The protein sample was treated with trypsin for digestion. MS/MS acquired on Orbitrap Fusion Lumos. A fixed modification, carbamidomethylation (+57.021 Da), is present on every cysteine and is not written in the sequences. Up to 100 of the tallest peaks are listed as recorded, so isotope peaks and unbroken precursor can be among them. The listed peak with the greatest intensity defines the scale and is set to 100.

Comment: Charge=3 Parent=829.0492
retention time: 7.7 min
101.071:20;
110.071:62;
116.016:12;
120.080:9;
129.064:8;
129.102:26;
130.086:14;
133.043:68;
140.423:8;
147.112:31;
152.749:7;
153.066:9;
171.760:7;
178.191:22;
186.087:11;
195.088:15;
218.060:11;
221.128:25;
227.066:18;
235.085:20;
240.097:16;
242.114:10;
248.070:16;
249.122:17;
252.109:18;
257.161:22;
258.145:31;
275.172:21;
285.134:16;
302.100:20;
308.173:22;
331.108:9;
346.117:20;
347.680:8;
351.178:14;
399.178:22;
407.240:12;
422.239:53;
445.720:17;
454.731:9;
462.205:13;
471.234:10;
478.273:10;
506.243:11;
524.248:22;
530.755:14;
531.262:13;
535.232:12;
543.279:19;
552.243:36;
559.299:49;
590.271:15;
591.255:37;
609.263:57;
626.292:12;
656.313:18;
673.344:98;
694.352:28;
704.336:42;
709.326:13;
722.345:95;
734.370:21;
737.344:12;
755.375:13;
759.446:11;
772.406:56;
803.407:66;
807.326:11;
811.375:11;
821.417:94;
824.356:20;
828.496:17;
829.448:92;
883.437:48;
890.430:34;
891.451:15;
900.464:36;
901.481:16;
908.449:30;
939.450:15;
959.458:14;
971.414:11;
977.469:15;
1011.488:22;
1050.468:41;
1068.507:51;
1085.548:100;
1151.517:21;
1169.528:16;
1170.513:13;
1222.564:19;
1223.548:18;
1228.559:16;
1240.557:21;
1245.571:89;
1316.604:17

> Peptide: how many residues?
The peptide has 22 residues.

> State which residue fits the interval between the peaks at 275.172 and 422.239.
The match is phenylalanine (F): gap 147.067, residue mass 147.068.

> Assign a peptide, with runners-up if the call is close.
1. EDGLHGIVSCTACGQQVNHFQK [99%]

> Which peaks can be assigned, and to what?
101.071 [Imm-Q], 110.071 [Imm-H], 120.080 [Imm-F], 129.102 [y1-H2O], 130.086 [y1-NH3], 133.043 [Imm-C(cam)], 147.112 [y1], 186.087 [GQ internal], 195.088 [HG internal], 218.060 [CG internal], 227.066 [b2-H2O], 248.070 [SC internal], 252.109 [NH internal], 257.161 [y2-H2O], 258.145 [y2-NH3], 275.172 [y2], 285.134 [HF internal], 302.100 [b3], 308.173 [GLH internal], 346.117 [CGQ internal], 351.178 [VNH internal], 399.178 [NHF internal], 407.240 [HGIV internal], 422.239 [y3], 445.720 [b9-H2O²⁺], 454.731 [b9²⁺], 524.248 [a5], 543.279 [y9²⁺], 552.243 [b5], 559.299 [y4], 591.255 [b6-H2O], 609.263 [b6], 656.313 [y5-NH3], 673.344 [y5], 694.352 [a7], 704.336 [b7-H2O], 709.326 [y12²⁺], 722.345 [b7], 755.375 [y6-NH3], 772.406 [y6], 803.407 [b8-H2O], 821.417 [b8], 824.356 [y14-NH3²⁺], 883.437 [y7-NH3], 890.430 [b9-H2O], 900.464 [y7], 908.449 [b9], 1011.488 [y8-NH3], 1050.468 [b10-H2O], 1068.507 [y9-NH3], 1085.548 [y9], 1151.517 [b11-H2O], 1169.528 [b11], 1222.564 [b12-H2O], 1228.559 [y10-NH3], 1240.557 [b12], 1245.571 [y10], 1316.604 [y11]

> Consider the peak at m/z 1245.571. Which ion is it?
The annotation at m/z 1245.571 is y10, which stands for the last 10 residues (CGQQVNHFQK), charge 1+.

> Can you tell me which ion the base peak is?
It is y9 at m/z 1085.548: the last 9 residues (GQQVNHFQK), charge 1+.

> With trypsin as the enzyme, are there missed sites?
Missed cleavages: none.